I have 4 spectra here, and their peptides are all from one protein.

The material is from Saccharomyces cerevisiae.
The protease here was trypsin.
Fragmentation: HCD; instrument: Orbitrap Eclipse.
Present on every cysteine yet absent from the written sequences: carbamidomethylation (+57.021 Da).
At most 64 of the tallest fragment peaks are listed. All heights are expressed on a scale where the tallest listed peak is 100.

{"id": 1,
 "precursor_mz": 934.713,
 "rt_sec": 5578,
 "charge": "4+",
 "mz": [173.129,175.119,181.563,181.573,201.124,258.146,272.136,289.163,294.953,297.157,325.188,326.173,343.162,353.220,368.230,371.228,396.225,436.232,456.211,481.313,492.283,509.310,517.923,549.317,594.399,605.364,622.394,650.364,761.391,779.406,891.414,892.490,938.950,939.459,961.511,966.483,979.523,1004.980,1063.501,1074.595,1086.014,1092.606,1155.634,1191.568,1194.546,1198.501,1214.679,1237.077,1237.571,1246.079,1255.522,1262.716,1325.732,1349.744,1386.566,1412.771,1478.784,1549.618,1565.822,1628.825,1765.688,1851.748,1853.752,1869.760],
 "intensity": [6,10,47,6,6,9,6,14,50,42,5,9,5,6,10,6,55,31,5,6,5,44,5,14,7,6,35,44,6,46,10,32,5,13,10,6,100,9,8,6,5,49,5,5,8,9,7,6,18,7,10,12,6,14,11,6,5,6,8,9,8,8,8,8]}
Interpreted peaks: {"int(LS-CO)": 173.13, "y1": 175.12, "int(LS)": 201.12, "int(SK(ac))": 258.15, "y2-NH3": 272.14, "y2": 289.16, "b3": 297.16, "int(SK(ac)L-H2O)": 353.22, "a4": 368.23, "int(SK(ac)L)": 371.23, "b4": 396.23, "y3": 436.23, "a5": 481.31, "b5-NH3": 492.28, "b5": 509.31, "y4": 549.32, "a6": 594.40, "b6-NH3": 605.36, "b6": 622.39, "y5": 650.36, "y6-H2O": 761.39, "y6": 779.41, "y7": 892.49, "b19++": 938.95, "y8-H2O": 961.51, "y8": 979.52, "y9-H2O": 1074.60, "b21++": 1086.01, "y9": 1092.61, "b24++": 1237.57, "y10": 1262.72, "y11": 1349.74, "y12": 1478.78, "y13": 1565.82}
Best candidate: PAQVILPMSPNHGTFGGDGMYSESK(ac)LSLETLFNR (confidence 99%)

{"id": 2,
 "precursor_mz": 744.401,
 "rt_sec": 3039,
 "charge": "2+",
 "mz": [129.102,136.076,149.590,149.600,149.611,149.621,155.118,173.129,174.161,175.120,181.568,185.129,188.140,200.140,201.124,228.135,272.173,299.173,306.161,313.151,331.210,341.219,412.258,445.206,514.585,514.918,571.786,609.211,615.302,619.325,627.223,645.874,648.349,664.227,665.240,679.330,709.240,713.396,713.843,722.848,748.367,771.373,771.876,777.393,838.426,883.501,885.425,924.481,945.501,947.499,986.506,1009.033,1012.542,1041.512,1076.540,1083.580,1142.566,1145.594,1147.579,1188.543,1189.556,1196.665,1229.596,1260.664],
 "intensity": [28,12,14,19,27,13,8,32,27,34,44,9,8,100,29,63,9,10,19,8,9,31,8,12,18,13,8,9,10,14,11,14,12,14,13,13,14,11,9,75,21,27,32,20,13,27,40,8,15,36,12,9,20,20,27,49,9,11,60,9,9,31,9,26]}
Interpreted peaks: {"y1": 175.12, "a2": 200.14, "b2": 228.14, "y3": 331.21, "b3": 341.22, "b4": 412.26, "y5": 648.35, "y6-CH4SO": 713.40, "y6": 777.39, "y8-CH4SO": 883.50, "y8": 947.50, "y9-CH4SO": 1012.54, "y9": 1076.54, "y10-CH4SO": 1083.58, "y10": 1147.58, "y11-CH4SO": 1196.67, "y11": 1260.66}
Best candidate: NIIAEGIEK(ac)M(ox)GVR (confidence 99%)

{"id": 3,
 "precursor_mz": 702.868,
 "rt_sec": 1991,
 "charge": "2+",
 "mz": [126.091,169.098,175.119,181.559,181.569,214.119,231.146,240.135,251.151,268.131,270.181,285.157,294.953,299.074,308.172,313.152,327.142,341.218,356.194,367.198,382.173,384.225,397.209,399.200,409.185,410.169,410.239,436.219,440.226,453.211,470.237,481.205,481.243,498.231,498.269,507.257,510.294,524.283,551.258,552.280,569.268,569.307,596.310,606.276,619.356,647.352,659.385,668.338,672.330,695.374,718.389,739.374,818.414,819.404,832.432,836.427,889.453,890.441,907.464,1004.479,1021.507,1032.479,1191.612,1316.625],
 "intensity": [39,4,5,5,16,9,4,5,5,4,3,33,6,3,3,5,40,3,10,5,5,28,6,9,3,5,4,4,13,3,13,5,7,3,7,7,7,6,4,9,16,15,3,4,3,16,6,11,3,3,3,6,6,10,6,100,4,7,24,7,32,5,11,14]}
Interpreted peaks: {"imm(K(ac)-NH3)": 126.09, "int(AP)": 169.10, "b2": 214.12, "int(APA)": 240.14, "int(LH)": 251.15, "int(NK(ac))": 285.16, "int(LHG)": 308.17, "y3": 327.14, "int(K(ac)NA)": 356.19, "b3-NH3": 367.20, "b3": 384.23, "int(PAVE)": 397.21, "int(NK(ac)N)": 399.20, "y4": 440.23, "int(NK(ac)NA)": 470.24, "b4-NH3": 481.24, "b4": 498.27, "int(PAVEL)": 510.29, "y5-H2O": 551.26, "b5-NH3": 552.28, "y5": 569.27, "b5": 569.31, "y11++": 596.31, "int(PAVELH)": 647.35, "y6": 668.34, "y7": 739.37, "y8-H2O": 818.41, "y8-NH3": 819.40, "y8": 836.43, "y9-H2O": 889.45, "y9-NH3": 890.44, "y9": 907.46, "y10-NH3": 1004.48, "y10": 1021.51, "y11": 1191.61}
Best candidate: VNK(ac)NAPAVELHGN (confidence 99%)

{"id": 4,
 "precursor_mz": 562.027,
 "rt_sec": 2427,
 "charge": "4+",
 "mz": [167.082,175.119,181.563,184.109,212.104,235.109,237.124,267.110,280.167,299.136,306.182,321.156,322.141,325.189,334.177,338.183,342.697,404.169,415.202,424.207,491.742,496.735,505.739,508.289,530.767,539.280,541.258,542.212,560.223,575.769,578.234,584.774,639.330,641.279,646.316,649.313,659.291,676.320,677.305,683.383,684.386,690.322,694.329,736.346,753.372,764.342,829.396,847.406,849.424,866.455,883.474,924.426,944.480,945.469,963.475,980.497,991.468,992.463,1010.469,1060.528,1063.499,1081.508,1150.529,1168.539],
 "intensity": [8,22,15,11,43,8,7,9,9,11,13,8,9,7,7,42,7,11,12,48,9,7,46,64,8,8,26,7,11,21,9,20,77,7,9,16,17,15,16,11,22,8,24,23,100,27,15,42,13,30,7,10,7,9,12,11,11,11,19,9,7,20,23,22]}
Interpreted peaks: {"y1": 175.12, "int(PN-CO)": 184.11, "int(PN)": 212.10, "int(YA)": 235.11, "b2": 267.11, "int(SPN)": 299.14, "int(K(ac)Y-CO)": 306.18, "y2-NH3": 321.16, "int(YAS)": 322.14, "int(PNL)": 325.19, "int(K(ac)Y)": 334.18, "y2": 338.18, "b3": 404.17, "b7-H2O++": 415.20, "b7++": 424.21, "b8-H2O++": 496.74, "b8++": 505.74, "y3": 508.29, "y8-NH3++": 530.77, "y8++": 539.28, "b9++": 541.26, "b5-H2O": 560.22, "b10-H2O++": 575.77, "b5": 578.23, "b10++": 584.77, "y4": 639.33, "b6-H2O": 659.29, "b6": 677.31, "b12++": 690.32, "y5-NH3": 736.35, "y5": 753.37, "b7-H2O": 829.40, "b7": 847.41, "y6-NH3": 849.42, "y6": 866.46, "y7-NH3": 963.48, "y7": 980.50, "b8-H2O": 992.46, "b8": 1010.47, "y8-NH3": 1060.53, "b9-H2O": 1063.50, "b9": 1081.51, "b10-H2O": 1150.53, "b10": 1168.54}
Best candidate: EHHSSVK(ac)YASPNLNMK(ac)YR (confidence 90%)

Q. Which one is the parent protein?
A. Fatty acid synthase subunit alpha (FAS2, P19097).